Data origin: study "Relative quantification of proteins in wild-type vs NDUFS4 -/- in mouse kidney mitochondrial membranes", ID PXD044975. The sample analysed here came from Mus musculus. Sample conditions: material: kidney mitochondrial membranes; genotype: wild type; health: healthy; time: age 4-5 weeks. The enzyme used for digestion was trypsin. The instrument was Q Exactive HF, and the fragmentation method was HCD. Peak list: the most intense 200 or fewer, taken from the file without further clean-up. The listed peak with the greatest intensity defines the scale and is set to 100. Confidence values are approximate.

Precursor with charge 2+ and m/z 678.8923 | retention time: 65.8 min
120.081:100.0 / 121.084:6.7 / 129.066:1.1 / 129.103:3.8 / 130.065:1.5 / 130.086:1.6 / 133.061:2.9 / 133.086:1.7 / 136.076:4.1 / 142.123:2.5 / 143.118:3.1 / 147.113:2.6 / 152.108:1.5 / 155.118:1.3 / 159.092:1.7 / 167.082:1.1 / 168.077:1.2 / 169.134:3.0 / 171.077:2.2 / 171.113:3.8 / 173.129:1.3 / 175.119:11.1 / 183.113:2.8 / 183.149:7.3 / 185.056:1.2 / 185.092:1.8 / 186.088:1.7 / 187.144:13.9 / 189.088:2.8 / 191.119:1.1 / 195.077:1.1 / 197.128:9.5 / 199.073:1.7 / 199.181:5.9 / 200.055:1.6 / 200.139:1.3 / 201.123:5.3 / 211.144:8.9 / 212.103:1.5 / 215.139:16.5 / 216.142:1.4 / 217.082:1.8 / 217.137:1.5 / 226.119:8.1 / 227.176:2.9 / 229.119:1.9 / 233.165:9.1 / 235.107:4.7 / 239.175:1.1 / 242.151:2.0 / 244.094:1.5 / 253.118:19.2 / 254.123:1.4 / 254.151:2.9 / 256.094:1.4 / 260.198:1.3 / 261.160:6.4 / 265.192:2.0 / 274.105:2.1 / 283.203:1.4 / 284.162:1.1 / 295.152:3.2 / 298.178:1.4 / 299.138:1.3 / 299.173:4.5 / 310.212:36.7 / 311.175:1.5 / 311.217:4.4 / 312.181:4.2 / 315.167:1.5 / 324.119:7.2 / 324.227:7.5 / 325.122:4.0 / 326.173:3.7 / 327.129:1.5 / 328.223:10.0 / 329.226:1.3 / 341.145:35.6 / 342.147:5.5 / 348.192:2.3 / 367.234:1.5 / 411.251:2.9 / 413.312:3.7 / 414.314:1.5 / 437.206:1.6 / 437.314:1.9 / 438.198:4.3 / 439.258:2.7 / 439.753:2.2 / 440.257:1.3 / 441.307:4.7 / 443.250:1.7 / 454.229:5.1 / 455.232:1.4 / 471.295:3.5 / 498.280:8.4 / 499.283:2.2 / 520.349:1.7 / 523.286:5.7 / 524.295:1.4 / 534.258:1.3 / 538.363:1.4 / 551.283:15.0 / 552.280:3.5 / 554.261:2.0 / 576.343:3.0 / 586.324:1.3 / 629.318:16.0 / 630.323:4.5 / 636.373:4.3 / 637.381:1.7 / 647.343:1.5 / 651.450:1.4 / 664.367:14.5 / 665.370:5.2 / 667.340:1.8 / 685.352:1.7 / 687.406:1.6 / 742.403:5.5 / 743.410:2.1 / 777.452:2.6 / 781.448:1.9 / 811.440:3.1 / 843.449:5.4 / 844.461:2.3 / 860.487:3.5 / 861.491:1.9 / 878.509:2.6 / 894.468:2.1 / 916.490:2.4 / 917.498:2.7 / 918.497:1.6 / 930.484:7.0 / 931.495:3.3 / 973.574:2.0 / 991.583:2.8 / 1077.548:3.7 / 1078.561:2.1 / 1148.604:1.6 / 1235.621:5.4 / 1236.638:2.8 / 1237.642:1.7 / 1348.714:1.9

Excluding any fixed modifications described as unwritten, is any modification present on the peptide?
No, there is none to report.

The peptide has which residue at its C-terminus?
The residue is serine (S).

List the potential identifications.
LTIIPQDPILFS - 99%

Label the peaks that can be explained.
120.081 (Imm-F), 121.084 (Imm-F isotope), 183.149 (internal IP-CO), 187.144 (a2), 197.128 (b2-H2O), 199.181 (internal II-CO), 211.144 (internal IP), 215.139 (b2), 216.142 (b2 isotope), 226.119 (internal PQ), 227.176 (internal II), 233.165 (internal LF-CO), 235.107 (y2-H2O), 244.094 (internal QD), 253.118 (y2), 254.123 (y2 isotope), 261.160 (internal LF), 310.212 (b3-H2O), 311.217 (b3-H2O isotope), 324.227 (internal IIP), 326.173 (internal DPI), 328.223 (b3), 329.226 (b3 isotope), 341.145 (internal PQD), 342.147 (internal PQD isotope), 348.192 (y3-H2O), 413.312 (a4), 414.314 (a4 isotope), 438.198 (internal PQDP), 439.258 (internal DPIL), 441.307 (b4), 454.229 (internal IPQD), 455.232 (internal IPQD isotope), 471.295 (internal PILF), 520.349 (b5-H2O), 538.363 (b5), 551.283 (internal PQDPI), 576.343 (y5), 664.367 (internal PQDPIL), 665.370 (internal PQDPIL isotope), 781.448 (b7), 860.487 (b8-H2O), 861.491 (b8-H2O isotope), 973.574 (b9-H2O), 991.583 (b9)

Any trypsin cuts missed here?
There are none.

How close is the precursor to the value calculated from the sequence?
The mass error is 0.0 ppm, as the calculated m/z is 678.8923.